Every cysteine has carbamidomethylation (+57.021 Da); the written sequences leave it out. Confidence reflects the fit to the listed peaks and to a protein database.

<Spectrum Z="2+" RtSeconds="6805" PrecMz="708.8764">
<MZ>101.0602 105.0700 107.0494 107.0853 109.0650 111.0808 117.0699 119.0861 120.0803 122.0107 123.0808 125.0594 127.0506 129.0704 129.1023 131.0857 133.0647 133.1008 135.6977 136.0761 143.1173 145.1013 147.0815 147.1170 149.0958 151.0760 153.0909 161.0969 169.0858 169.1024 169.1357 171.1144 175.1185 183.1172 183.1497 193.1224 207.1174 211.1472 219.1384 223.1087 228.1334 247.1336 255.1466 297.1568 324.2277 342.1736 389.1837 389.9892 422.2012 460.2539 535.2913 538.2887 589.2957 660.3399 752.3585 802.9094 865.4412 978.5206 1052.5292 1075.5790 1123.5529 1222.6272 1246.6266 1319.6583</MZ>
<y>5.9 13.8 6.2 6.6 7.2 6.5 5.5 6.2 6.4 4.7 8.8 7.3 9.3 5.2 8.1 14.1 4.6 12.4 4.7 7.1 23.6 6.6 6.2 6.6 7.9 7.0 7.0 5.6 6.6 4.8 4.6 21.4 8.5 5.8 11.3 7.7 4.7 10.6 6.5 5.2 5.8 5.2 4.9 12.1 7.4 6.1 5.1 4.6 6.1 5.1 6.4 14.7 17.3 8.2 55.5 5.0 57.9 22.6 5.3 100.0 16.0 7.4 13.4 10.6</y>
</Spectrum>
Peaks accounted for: none made
Matches: not identified
Neutral mass: 1415.738 Da

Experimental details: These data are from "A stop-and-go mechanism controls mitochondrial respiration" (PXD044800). Sample source (organism): Saccharomyces cerevisiae. Conditions of this sample: material: mitochondria. The digestion used trypsin. Acquired on Orbitrap Exploris 480.